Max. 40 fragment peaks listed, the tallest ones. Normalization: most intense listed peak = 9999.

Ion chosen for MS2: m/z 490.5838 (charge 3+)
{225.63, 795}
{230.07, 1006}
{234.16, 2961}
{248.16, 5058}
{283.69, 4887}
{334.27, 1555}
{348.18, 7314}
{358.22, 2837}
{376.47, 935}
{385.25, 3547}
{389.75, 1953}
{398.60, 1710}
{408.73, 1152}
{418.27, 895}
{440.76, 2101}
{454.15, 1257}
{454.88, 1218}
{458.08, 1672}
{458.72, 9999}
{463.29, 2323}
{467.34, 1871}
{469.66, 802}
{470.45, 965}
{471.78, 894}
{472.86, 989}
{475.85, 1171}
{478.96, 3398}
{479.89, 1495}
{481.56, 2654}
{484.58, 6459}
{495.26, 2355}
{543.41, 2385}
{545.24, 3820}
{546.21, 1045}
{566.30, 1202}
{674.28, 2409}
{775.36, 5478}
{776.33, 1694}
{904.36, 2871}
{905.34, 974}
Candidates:
#1 (tmt)-QHAETEC(cam)PLR [0.99]
Chemical formula: C58[13C]4H101N18[15N]O20S | Monoisotopic mass: 1468.7296 Da | Share of listed intensity explained: 62% | From protein: TRAF-type zinc finger domain-containing protein 1 (Trafd1, Q3UDK1) | Protein positions: 77-86 | Measured neutral mass: 1468.730 Da | Order not shown by the fragments: P8-R10
Marked peaks:
{225.63, 795} = ?
{230.07, 1006} = ?
{234.16, 2961} = ?
{248.16, 5058} = b2++
{283.69, 4887} = b3++
{334.27, 1555} = ?
{348.18, 7314} = b4++
{358.22, 2837} = b1
{376.47, 935} = ?
{385.25, 3547} = y3
{389.75, 1953} = b5-H2O++
{398.60, 1710} = b5++
{408.73, 1152} = ?
{418.27, 895} = ?
{440.76, 2101} = ?
{454.15, 1257} = ?
{454.88, 1218} = ?
{458.08, 1672} = ?
{458.72, 9999} = ?
{463.29, 2323} = b6++
{467.34, 1871} = a2
{469.66, 802} = ?
{470.45, 965} = ?
{471.78, 894} = ?
{472.86, 989} = ?
{475.85, 1171} = ?
{478.96, 3398} = ?
{479.89, 1495} = ?
{481.56, 2654} = ?
{484.58, 6459} = p-H2O+++
{495.26, 2355} = b2
{543.41, 2385} = b7++
{545.24, 3820} = y4
{546.21, 1045} = y4 iso1
{566.30, 1202} = b3
{674.28, 2409} = y5
{775.36, 5478} = y6
{776.33, 1694} = y6 iso1
{904.36, 2871} = y7
{905.34, 974} = y7 iso1

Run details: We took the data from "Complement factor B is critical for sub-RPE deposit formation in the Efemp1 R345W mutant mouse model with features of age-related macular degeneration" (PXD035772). Sample origin: Mus musculus. Proteolytic enzyme: trypsin. Instrument: Orbitrap Fusion Lumos (fragmentation by CID). Expect fragment mass errors of up to 0.5 m/z.